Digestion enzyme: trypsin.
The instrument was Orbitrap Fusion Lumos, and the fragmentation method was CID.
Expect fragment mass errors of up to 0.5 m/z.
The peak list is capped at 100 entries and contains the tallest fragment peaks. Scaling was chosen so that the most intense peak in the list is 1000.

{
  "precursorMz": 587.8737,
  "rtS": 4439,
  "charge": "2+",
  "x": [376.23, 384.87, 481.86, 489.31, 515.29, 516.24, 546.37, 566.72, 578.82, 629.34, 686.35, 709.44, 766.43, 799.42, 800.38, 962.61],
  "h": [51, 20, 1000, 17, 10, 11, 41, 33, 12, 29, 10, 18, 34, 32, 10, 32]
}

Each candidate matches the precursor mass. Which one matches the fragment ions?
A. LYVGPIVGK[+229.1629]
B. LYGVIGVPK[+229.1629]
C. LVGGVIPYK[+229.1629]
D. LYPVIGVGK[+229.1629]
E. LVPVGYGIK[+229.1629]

Choose E, LVPVGYGIK[+229.1629]. How many b and y ions does each candidate match? 2 for A, 4 for B, 4 for C, 2 for D and 10 for E.

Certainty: very strong
Assigned peaks: y(1) at 376.23 | y(7)++ at 481.86 | y(2) at 489.31 | y(3) at 546.37 | b(6) at 629.34 | b(7) at 686.35 | y(5) at 766.43 | b(8) at 799.42 | b(8) M+1 at 800.38 | y(7) at 962.61